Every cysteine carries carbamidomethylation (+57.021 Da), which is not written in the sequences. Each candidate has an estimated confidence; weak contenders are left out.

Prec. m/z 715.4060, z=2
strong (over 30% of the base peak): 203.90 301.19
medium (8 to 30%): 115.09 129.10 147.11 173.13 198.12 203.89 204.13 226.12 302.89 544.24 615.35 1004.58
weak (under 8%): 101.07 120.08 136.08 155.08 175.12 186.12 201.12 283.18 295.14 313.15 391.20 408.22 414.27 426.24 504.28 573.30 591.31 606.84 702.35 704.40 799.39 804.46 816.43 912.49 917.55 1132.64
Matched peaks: y1 = 147.11, y2 = 204.13, y3 = 301.19, y4 = 414.27, y7 = 804.46, y8 = 917.55, y9 = 1004.58, y10 = 1132.64, y11^2 = 615.35, b2 = 201.12, b4 = 426.24, y1-H2O = 129.10, y2-H2O = 186.12, y3-H2O = 283.18, b4-H2O = 408.22, a2 = 173.13, int. PG = 155.08, int. PQ-CO = 198.12, int. PQ = 226.12, int. SPQ-H2O = 295.14, int. SPQ = 313.15, int. IYN = 391.20, int. IYNL = 504.28, imm. Q = 101.07, imm. Y = 136.08
Possible sequences: {"LSPQSIYNLLPGK": 0.99}
PTMs: none | Backbone bonds with an ion: 9 of 12 | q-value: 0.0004 | Source protein: Pregnancy zone protein (Pzp, Q61838) | Protein positions: 612-624 | Species: Mus musculus | Residues the ladder does not order: L1-S2, Y7-L9

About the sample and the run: This sample is of Mus musculus origin. Sample conditions: treatment: IgG control pull-down. Digestion of the proteins employed trypsin. Mass spectrometer: Q Exactive. Fragmentation method: HCD.